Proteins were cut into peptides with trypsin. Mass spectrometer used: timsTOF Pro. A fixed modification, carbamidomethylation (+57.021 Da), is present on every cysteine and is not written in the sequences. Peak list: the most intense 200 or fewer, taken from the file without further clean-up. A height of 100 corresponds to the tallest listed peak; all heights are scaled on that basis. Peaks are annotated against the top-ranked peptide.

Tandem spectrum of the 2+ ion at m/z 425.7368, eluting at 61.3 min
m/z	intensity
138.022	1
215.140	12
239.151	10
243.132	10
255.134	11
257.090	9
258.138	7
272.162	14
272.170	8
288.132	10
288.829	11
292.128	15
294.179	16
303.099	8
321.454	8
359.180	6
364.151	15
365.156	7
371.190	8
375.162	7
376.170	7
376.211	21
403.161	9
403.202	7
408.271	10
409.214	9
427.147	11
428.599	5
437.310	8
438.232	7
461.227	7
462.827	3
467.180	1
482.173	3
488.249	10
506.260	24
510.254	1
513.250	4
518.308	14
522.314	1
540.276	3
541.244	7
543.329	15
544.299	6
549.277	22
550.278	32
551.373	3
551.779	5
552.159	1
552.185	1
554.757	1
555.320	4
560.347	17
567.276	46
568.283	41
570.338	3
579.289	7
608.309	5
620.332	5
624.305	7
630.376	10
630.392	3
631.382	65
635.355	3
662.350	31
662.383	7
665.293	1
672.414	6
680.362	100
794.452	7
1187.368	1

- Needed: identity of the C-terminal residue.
  Lysine (K).

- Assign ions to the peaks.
  294.179 (y2) | 409.214 (y3) | 510.254 (y4) | 567.276 (y5) | 680.362 (y6) | 549.277 (y5-H2O) | 662.350 (y6-H2O) | 272.162 (int(LGT)) | 364.151 (int(TDF)) | 365.156 (int(TDF) iso1)

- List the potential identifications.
  1. GILGTDFK (99%)

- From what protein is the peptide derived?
  ATP-dependent RNA helicase mss116, mitochondrial (mss116, O13622), residues 240 to 247.

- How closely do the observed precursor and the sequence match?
  The m/z should be 425.7371 in theory, so the error is -0.7 ppm.